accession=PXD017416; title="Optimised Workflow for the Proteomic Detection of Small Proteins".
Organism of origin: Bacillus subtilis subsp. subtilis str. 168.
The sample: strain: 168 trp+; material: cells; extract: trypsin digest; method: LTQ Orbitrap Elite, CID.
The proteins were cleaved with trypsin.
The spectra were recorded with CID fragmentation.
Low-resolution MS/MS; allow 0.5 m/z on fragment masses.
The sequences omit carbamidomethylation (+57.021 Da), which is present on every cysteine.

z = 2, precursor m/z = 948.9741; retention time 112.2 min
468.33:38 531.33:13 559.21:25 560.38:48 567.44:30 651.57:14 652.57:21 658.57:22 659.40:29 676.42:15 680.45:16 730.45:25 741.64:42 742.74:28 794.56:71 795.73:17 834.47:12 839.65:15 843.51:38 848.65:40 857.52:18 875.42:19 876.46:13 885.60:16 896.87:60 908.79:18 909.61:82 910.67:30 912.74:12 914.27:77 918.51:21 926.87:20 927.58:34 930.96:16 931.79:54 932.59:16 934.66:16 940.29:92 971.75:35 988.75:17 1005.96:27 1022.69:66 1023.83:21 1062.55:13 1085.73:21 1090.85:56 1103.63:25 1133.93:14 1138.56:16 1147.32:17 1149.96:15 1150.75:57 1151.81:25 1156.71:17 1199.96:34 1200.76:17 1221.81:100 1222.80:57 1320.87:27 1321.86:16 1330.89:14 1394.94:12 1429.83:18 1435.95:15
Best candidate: QGFEDVAQLDGGIVTYGK (confident)
Theoretical neutral mass: 1895.9265 Da
Error: +3.8 ppm
Intensity explained: 51%
Observed mass: 1895.934 Da
Stretches of unproven order: Q1-E4, T15-K18
Assignments: {"y4+": 468.33, "y5+": 567.44, "y6+": 680.45, "y8+": 794.56, "y9+": 909.61, "y10+": 1022.69, "y11+": 1150.75, "y12+": 1221.81, "y13+": 1320.87, "y14+": 1435.95, "b6+": 676.42, "b8+": 875.42, "b10+": 1103.63, "b13+": 1330.89, "b14+": 1429.83, "b5-NH3+": 560.38, "b6-NH3+": 659.40, "b7-NH3+": 730.45, "b8-H2O+": 857.52, "parent-H2O++": 940.29, "y8+ isotope": 795.73, "b8+ isotope": 876.46, "y9+ isotope": 910.67, "y10+ isotope": 1023.83, "y11+ isotope": 1151.81, "y12+ isotope": 1222.80, "y13+ isotope": 1321.86}